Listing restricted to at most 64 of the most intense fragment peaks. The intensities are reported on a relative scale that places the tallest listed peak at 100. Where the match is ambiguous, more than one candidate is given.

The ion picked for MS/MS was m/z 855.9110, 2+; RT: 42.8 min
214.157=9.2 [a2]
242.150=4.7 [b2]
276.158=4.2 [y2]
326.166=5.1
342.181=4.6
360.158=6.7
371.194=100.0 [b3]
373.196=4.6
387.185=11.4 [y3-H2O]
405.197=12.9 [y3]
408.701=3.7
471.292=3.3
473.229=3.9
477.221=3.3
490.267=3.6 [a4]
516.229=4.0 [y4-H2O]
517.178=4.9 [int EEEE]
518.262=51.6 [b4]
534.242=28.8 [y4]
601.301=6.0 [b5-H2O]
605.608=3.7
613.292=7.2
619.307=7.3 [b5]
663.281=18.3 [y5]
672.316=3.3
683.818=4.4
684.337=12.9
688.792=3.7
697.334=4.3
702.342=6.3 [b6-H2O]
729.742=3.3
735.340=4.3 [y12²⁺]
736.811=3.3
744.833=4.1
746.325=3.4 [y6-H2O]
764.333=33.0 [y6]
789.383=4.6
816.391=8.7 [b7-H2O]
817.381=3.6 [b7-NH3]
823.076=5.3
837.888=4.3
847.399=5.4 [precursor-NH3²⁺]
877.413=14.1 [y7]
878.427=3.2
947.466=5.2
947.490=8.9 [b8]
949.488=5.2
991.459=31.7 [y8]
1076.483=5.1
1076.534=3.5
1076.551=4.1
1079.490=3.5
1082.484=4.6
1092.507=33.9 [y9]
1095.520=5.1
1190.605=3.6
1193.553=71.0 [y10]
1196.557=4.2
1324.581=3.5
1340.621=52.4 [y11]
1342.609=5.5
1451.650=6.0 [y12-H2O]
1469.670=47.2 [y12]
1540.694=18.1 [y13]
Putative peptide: (cam)-IAEFTTNLTEEEEK (prob. 0.85)
Calculated mass: 1709.7996 Da
Bond coverage: 12 of 13
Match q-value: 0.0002
Organism: Homo sapiens
Observed mass: 1709.807 Da

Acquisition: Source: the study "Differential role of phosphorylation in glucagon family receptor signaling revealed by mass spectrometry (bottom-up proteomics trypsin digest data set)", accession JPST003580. Sample species: Homo sapiens. Sample details: strain: FreeStyle 293-F; material: cells; treatment: vehicle (DMSO); time: 10 min. For digestion, trypsin was used.